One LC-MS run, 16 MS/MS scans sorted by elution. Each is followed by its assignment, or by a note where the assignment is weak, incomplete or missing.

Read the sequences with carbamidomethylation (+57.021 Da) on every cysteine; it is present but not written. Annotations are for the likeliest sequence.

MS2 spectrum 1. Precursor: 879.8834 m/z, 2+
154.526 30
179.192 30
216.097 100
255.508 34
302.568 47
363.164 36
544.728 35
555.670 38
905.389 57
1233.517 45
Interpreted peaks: 216.097 [b2], 363.164 [b3], 905.389 [y9], 1233.517 [y12]
Best candidate: TNFYAEQGGQENDTGK
Estimated confidence: 90%
Could also be: none
Cleavages seen: 4 of 15; Stretches of unproven order: T1-N2, A5-Q7, G8-K16

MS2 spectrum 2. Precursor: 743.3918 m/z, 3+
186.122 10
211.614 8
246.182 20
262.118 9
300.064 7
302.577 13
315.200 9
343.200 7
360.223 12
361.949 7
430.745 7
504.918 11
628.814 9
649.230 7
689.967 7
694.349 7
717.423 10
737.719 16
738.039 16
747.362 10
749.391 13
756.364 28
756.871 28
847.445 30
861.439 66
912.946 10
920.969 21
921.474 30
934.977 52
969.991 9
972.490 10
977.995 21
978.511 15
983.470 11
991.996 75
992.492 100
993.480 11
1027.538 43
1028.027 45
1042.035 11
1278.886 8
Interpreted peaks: 246.182 [y2], 262.118 [int FN], 343.200 [y3-NH3], 360.223 [y3], 628.814 [b10^2], 717.423 [y6], 737.719 [prec-NH3^3], 747.362 [b13-H2O^2], 749.391 [y13-NH3^2], 756.364 [b13^2], 756.871 [b13^2 M+1], 861.439 [b15^2], 934.977 [b16^2], 983.470 [b17-NH3^2], 991.996 [b17^2], 992.492 [b17^2 M+1], 1027.538 [y18-H2O^2], 1028.027 [y18-NH3^2]
Best candidate: RGHVYTEEQRPGTPLFNVK
Estimated confidence: 90%
Could also be: none
Cleavages seen: 5 of 18; Stretches of unproven order: R1-R10, P11-T13, P14-L15, V18-K19

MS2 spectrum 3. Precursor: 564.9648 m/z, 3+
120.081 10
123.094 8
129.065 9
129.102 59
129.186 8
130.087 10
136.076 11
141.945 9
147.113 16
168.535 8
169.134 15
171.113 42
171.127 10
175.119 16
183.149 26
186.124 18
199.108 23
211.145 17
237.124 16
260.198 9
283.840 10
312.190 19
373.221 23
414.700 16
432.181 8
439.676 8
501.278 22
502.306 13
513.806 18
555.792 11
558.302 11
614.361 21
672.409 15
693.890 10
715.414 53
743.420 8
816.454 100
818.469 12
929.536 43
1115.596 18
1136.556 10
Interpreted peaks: 129.065 [b2], 129.102 [y1-H2O], 130.087 [y1-NH3], 136.076 [imm Y], 147.113 [y1], 260.198 [y2], 432.181 [b5-H2O], 502.306 [y4], 558.302 [y10^2], 672.409 [y6], 1115.596 [y10]
Best candidate: GATYGKPTNMGINQLK
Estimated confidence: 90%
Could also be: none
Cleavages seen: 6 of 15; Stretches of unproven order: G1-A2, T3-K6, P7-M10, G11-I12, N13-Q14

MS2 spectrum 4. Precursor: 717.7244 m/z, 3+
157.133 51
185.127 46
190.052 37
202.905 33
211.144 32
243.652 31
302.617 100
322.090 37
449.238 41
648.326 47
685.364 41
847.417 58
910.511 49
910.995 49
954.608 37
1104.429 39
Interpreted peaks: 157.133 [a2], 185.127 [b2], 211.144 [int PI], 449.238 [y5], 648.326 [y7], 847.417 [y9], 910.511 [y18^2]
Best candidate: AIM(+15.99)PIIKGHDVIAQAQSGTGK
Estimated confidence: 90%
Could also be: none
Cleavages seen: 5 of 20; Stretches of unproven order: A1-I2, P4-I12, A13-Q14, A15-Q16, S17-K21

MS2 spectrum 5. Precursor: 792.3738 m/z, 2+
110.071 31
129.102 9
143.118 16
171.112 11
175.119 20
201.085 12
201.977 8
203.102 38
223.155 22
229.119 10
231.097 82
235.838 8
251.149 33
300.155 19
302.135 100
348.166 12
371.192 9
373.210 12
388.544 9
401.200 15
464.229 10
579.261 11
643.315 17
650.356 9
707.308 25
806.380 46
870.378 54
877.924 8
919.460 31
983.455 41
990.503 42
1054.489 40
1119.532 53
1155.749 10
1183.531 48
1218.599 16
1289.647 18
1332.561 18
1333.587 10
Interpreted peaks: 143.118 [int AV-CO], 171.112 [int AV], 175.119 [y1], 201.085 [int EA], 203.102 [a2], 229.119 [int VE], 231.097 [b2], 300.155 [int EAV], 302.135 [b3], 371.192 [int AVEA], 373.210 [a4], 401.200 [b4], 464.229 [y4], 579.261 [y5], 643.315 [y6-CH4SO], 707.308 [y6], 806.380 [y7-CH4SO], 870.378 [y7], 919.460 [y8-CH4SO], 983.455 [y8], 990.503 [y9-CH4SO], 1054.489 [y9], 1183.531 [y10], 1289.647 [y12-CH4SO]
Best candidate: TEAVEALYQDM(+15.99)AAR
Estimated confidence: 99%
Could also be: none
Cleavages seen: 10 of 13; Stretches of unproven order: T1-E2, M11-A13

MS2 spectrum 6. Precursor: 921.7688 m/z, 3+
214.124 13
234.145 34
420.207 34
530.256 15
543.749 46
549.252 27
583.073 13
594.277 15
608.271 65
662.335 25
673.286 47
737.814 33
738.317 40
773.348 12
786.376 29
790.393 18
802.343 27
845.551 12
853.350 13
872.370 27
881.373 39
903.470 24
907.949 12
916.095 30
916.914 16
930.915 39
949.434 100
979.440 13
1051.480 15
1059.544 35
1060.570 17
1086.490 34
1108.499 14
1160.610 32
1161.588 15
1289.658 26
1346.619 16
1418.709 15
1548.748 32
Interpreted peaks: 234.145 [y2], 420.207 [y4], 543.749 [b9^2], 549.252 [y5], 608.271 [b10^2], 662.335 [y6], 673.286 [b6], 737.814 [b12^2], 738.317 [b12^2 M+1], 786.376 [b7], 790.393 [y7], 802.343 [b13^2], 872.370 [b15-H2O^2], 881.373 [b15^2], 903.470 [y8], 916.095 [prec-NH3^3], 930.915 [b16^2], 949.434 [b8], 1051.480 [b18^2], 1086.490 [b9], 1160.610 [y11], 1289.658 [y12], 1548.748 [y14]
Best candidate: TREGNDLYHEMQETGVIQLEGESK
Estimated confidence: 99%
Could also be: none
Cleavages seen: 14 of 23; Stretches of unproven order: T1-D6, M11-Q12, T14-G15, G21-E22, S23-K24

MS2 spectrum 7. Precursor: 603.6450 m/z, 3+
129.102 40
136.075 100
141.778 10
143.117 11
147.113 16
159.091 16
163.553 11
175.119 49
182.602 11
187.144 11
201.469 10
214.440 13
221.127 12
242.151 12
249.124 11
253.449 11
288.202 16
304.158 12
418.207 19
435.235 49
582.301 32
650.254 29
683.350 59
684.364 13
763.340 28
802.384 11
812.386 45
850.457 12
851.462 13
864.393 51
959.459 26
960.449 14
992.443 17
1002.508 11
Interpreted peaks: 136.075 [imm Y], 175.119 [y1], 221.127 [int TF-CO], 249.124 [int TF], 418.207 [y3-NH3], 435.235 [y3], 582.301 [y4], 683.350 [y5], 812.386 [y6], 850.457 [b8], 959.459 [y7]
Best candidate: KISAVSTYFETFPYR
Estimated confidence: 90%
Could also be: none
Cleavages seen: 6 of 14; Stretches of unproven order: K1-Y8, P13-Y14

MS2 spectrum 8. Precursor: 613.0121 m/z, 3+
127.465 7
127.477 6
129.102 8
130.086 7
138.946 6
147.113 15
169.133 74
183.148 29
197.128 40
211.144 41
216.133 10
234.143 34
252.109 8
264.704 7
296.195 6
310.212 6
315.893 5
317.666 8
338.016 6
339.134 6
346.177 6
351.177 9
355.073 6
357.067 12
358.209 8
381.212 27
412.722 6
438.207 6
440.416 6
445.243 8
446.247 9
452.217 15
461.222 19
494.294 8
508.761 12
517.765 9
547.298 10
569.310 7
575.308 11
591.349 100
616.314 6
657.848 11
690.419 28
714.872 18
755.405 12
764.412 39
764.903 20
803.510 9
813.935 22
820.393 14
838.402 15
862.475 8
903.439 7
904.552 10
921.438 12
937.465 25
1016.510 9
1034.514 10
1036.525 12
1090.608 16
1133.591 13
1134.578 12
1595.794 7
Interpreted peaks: 129.102 [y1-H2O], 130.086 [y1-NH3], 147.113 [y1], 169.133 [int PV-CO], 183.148 [a2], 197.128 [int PV], 211.144 [b2], 216.133 [y2-H2O], 234.143 [y2], 252.109 [int GGH], 296.195 [int PVV], 310.212 [b3], 351.177 [int VGGH], 358.209 [int PLF], 381.212 [y3], 445.243 [int PLFS], 494.294 [y4], 508.761 [b11-H2O^2], 517.765 [b11^2], 547.298 [int PVVGGH], 591.349 [y5], 657.848 [y12^2], 690.419 [y6], 714.872 [y14^2], 755.405 [y15-H2O^2], 764.412 [y15^2], 803.510 [y7], 813.935 [y16^2], 862.475 [y17^2], 904.552 [y8], 1016.510 [b11-H2O], 1034.514 [b11], 1090.608 [y10]
Best candidate: IPVVGGHSGETIVPLFSK
Estimated confidence: 99%
Could also be: none
Cleavages seen: 14 of 17; Stretches of unproven order: H7-S8, G9-E10

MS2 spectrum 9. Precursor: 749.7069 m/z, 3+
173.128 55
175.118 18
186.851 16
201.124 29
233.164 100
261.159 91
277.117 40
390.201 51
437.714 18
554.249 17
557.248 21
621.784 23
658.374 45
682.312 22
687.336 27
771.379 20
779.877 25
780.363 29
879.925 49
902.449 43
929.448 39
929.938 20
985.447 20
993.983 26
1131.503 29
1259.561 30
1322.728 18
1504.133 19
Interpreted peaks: 173.128 [int SL-CO], 201.124 [int SL], 233.164 [a2], 261.159 [b2], 277.117 [int FE], 390.201 [b3], 557.248 [y9-H2O^2], 621.784 [y10-NH3^2], 658.374 [y5], 779.877 [y13^2], 879.925 [y15^2], 902.449 [y7], 929.448 [y16^2], 985.447 [y17-NH3^2], 993.983 [y17^2], 1131.503 [y9], 1259.561 [y10]
Best candidate: IFEVSLADLQNDEDHAFRK
Estimated confidence: 90%
Could also be: none
Cleavages seen: 8 of 18; Stretches of unproven order: I1-F2, S5-L6, A7-L9, N11-D12, E13-D14, H15-K19

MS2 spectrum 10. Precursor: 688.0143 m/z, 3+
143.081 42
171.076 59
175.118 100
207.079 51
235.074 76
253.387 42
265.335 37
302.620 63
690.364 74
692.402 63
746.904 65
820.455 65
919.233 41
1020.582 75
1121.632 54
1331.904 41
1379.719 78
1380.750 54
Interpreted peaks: 171.076 [b2-CH4SO], 175.118 [y1], 207.079 [a2], 235.074 [b2], 690.364 [y12^2], 692.402 [y5], 746.904 [y13^2], 820.455 [y6], 1020.582 [y8], 1121.632 [y9], 1379.719 [y12]
Best candidate: M(+15.99)SSTFIGNSTSIQELFKR
Estimated confidence: 90%
Could also be: none
Cleavages seen: 8 of 17; Stretches of unproven order: M1-S2, S3-F5, G7-S9, S11-I12, E14-K17

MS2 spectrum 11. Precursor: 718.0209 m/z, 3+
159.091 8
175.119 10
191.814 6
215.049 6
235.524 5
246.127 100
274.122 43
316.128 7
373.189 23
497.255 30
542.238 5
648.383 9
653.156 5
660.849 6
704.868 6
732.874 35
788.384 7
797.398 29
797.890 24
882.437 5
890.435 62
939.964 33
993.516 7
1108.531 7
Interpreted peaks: 159.091 [imm W], 175.119 [y1], 246.127 [a2], 274.122 [b2], 316.128 [int WE], 373.189 [b3], 497.255 [y8^2], 648.383 [y5], 660.849 [y11^2], 732.874 [y13^2], 788.384 [y14-H2O^2], 797.398 [y14^2], 890.435 [y15^2], 939.964 [y16^2], 993.516 [y8], 1108.531 [y9]
Best candidate: CLVWEGSVLDSEEGIRFR
Estimated confidence: 99%
Could also be: none
Cleavages seen: 9 of 17; Stretches of unproven order: C1-L2, G6-S7, V8-L9, S11-E13, G14-F17

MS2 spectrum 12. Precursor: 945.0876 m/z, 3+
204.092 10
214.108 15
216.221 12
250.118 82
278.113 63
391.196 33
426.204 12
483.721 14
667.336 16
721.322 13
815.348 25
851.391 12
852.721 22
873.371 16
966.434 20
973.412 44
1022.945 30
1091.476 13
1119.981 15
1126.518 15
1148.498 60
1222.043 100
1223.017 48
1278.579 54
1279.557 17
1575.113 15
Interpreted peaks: 250.118 [a2], 278.113 [b2], 391.196 [b3], 426.204 [y6^2], 483.721 [y7^2], 851.391 [y6], 852.721 [y22^3], 873.371 [y14^2], 966.434 [y7], 973.412 [y16^2], 1022.945 [y17^2], 1091.476 [y18^2], 1119.981 [y19^2], 1148.498 [y20^2], 1222.043 [y21^2], 1278.579 [y22^2]
Best candidate: NYIFGGHVAEYMEGLADDDEERFR
Estimated confidence: 90%
Could also be: none
Cleavages seen: 10 of 23; Stretches of unproven order: N1-Y2, A9-E10, Y11-D17, D19-R24

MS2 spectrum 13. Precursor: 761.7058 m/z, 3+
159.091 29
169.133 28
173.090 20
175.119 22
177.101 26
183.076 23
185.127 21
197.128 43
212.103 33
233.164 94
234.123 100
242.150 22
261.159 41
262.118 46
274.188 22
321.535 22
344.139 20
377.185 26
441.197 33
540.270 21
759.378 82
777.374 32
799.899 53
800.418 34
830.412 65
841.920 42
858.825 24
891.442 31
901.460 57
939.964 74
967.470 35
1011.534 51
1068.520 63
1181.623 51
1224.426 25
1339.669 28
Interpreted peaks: 173.090 [a2], 175.119 [y1], 183.076 [b2-H2O], 441.197 [int PVED], 759.378 [y7], 777.374 [y15^2], 830.412 [y8], 841.920 [y16^2], 891.442 [y17^2], 939.964 [y18^2], 967.470 [y9], 1068.520 [y10], 1181.623 [y11], 1339.669 [y13]
Best candidate: EAGFPVEDVSAITHAPEMLGGR
Estimated confidence: 90%
Could also be: none
Cleavages seen: 11 of 21; Stretches of unproven order: E1-F4, D8-V9, S10-A11, P16-G21

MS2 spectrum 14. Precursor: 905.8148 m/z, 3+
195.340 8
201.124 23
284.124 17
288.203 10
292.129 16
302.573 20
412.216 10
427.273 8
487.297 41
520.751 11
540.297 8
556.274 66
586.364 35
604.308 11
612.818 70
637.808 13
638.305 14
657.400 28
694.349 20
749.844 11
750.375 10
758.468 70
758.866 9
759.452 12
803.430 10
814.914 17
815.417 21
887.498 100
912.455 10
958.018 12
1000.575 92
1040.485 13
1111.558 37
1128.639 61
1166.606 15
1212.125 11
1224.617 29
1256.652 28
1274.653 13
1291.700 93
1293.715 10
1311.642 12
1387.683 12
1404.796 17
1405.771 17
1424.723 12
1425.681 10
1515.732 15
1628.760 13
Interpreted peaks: 201.124 [b2], 284.124 [int PAD], 288.203 [y2], 292.129 [int YQ], 412.216 [int PADK], 487.297 [y5], 586.364 [y6], 657.400 [y7], 887.498 [y9], 1000.575 [y10], 1128.639 [y11], 1274.653 [y12-NH3], 1291.700 [y12], 1311.642 [b13], 1404.796 [y13], 1424.723 [b14]
Best candidate: SIPADKKGEADQAIYQLETAVGAAIR
Estimated confidence: 90%
Could also be: none
Cleavages seen: 10 of 25; Stretches of unproven order: S1-I2, P3-A13, E18-T19, G22-A24, I25-R26

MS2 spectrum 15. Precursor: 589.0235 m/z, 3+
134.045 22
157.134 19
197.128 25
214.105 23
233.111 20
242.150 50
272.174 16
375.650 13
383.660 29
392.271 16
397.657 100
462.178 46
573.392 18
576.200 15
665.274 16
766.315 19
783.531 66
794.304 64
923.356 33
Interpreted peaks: 242.150 [b3], 392.271 [y7^2], 573.392 [y5], 783.531 [y7]
Best candidate: AAVLGASGGIGQPLSLLLK
Estimated confidence: 60%
Could also be: none

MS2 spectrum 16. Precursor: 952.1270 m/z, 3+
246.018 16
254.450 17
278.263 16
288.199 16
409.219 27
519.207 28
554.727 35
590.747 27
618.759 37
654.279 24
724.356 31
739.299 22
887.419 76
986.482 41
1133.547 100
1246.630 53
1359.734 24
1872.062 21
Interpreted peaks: 409.219 [y3], 724.356 [y6], 887.419 [y7], 986.482 [y8], 1133.547 [y9], 1246.630 [y10], 1359.734 [y11]
Best candidate: WM(+15.99)M(+15.99)GNLASGGAAGATSLLFVYSLDYAR
Estimated confidence: 90%
Could also be: none
Cleavages seen: 7 of 26; Stretches of unproven order: W1-S16, S22-D24, Y25-R27

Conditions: The sample comes from Aspergillus brasiliensis CBS 101740. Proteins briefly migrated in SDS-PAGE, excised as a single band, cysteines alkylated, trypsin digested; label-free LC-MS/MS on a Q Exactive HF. The digesting enzyme was trypsin. Source instrument: Q Exactive HF.